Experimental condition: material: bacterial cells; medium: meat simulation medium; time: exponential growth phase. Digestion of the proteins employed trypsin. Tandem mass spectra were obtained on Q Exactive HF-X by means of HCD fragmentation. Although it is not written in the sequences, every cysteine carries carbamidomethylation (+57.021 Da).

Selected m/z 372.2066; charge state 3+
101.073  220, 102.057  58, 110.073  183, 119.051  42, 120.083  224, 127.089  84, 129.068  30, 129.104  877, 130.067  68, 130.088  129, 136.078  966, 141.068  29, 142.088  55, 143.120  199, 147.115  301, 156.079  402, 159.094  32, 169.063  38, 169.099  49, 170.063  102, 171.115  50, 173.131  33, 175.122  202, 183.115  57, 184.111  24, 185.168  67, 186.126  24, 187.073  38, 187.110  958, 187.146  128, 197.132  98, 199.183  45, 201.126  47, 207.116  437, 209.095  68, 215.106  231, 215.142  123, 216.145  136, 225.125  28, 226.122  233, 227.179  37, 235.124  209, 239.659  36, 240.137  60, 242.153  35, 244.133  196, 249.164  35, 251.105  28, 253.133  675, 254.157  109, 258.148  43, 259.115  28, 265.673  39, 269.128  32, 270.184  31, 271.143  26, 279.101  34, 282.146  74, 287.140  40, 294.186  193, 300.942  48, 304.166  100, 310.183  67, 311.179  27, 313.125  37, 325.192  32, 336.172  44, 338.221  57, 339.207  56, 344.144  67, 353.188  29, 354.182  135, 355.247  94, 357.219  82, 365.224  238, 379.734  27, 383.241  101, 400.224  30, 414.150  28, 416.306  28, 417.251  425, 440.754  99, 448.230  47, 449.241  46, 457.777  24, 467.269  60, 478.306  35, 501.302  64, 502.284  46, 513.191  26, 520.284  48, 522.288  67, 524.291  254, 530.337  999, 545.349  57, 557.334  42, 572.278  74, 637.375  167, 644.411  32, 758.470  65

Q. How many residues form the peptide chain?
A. The peptide has 10 residues.

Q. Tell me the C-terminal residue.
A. Histidine, symbol H.

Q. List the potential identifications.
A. AYDKLGITPH
Probability: 99%

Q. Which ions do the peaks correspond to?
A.
- 110.073: H immonium
- 136.078: Y immonium
- 156.079: y1
- 207.116: a2
- 235.124: y2-H2O
- 253.133: y2
- 310.183: y6-H2O²⁺
- 336.172: y3-H2O
- 354.182: y3
- 357.219: internal-DKL
- 383.241: y7²⁺
- 440.754: y8²⁺
- 467.269: y4
- 520.284: internal-YDKL
- 522.288: y9²⁺
- 524.291: y5
- 637.375: y6

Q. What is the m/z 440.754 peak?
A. Assignment for m/z 440.754: y8²⁺, i.e. the last 8 residues (DKLGITPH), charge 2+.

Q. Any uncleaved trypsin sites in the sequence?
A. 1 missed: after K4.

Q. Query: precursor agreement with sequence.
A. The theoretical m/z is 372.2012, which gives an error of +14.4 ppm.